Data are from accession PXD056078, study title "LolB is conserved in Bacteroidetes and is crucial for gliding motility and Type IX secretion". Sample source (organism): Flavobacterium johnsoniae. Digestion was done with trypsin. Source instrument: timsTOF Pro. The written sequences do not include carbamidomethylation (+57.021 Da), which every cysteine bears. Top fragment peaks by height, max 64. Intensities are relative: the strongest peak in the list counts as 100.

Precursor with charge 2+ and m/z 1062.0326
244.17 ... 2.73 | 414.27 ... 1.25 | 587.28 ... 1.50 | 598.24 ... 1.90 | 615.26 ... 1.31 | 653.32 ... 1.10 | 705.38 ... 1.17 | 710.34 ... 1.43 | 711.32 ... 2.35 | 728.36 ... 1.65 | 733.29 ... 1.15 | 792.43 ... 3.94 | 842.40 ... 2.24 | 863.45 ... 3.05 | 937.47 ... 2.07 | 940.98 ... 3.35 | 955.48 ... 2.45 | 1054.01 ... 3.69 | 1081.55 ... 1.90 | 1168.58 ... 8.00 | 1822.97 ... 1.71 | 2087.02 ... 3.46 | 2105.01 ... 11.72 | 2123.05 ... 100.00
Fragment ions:
  244.17 y2 +PK
  414.27 y4 +GI
  705.38 y6 +QY
  792.43 y7 +S
  863.45 y8 +A
  1081.55 y10 +SM
  1168.58 y11 +S
  1822.97 y18
  728.36 b8
  842.40 b9 +N
  955.48 b10 +I
  598.24 b7-NH3
  710.34 b8-H2O
  711.32 b8-NH3
  937.47 b10-H2O
  2123.05 precursor
Potential peptides:
#1 ENGGGSIINISSMASQYGIPK (confidence 99%)
PTMs: none
Elemental formula: C90H147N25O32S
Monoisotopic mass: 2122.0365 Da
Matched intensity: 83%
Bond coverage: 10 of 20
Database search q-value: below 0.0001
From protein: NAD(P)-dependent dehydrogenase, short-chain alcohol dehydrogenase family (SAMN05444388_12216, A0A1M5W1U9)
Position in protein: 124-144
Species: Flavobacterium johnsoniae
Measured neutral mass: 2122.051 Da
Residues whose order the peaks leave open: E1-G3, G4-I8, S12-M13, Q16-Y17, G18-I19, P20-K21